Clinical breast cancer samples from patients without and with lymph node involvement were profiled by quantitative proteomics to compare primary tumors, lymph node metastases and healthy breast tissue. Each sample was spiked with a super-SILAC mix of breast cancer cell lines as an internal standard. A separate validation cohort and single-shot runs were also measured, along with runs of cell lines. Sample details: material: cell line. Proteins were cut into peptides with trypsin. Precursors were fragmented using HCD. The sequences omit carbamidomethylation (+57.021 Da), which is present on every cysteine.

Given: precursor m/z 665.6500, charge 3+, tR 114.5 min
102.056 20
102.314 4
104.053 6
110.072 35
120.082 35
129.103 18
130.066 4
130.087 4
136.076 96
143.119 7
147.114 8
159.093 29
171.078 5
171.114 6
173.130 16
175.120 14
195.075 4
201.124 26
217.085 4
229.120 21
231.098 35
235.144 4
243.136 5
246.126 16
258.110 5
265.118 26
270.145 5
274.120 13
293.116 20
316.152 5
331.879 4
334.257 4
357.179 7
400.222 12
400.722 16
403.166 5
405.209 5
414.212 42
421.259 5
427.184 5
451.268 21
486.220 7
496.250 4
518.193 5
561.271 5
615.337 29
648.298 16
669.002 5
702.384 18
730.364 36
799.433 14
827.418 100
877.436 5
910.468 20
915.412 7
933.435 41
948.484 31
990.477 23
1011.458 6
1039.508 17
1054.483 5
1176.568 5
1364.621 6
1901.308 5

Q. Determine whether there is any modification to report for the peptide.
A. Yes. Modification(s): deamidation on N12.

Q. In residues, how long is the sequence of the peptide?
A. The peptide has 17 residues.

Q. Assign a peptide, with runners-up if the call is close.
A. IDSWESTSVYPN[+0.9840]GHFVR
Confidence: 0.99

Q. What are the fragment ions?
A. {"175.120": "y(1) +R", "421.259": "y(3) +FV", "615.337": "y(5) +GH", "730.364": "y(6) +N[+0.9840]", "827.418": "y(7) +P", "414.212": "y(7)^2", "990.477": "y(8) +Y", "1176.568": "y(10) +SV", "229.120": "b(2) +ID", "316.152": "b(3) +S", "357.179": "y(6)-NH3^2", "201.124": "a(2)", "246.126": "internal-SW-CO", "274.120": "internal-SW", "518.193": "internal-DSWE", "102.056": "imm(E)", "110.072": "imm(H)", "120.082": "imm(F)", "136.076": "imm(Y)", "159.093": "imm(W)"}

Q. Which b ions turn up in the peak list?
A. b2 and b3.

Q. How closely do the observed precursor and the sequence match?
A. Computed m/z 665.6463, giving +5.6 ppm error.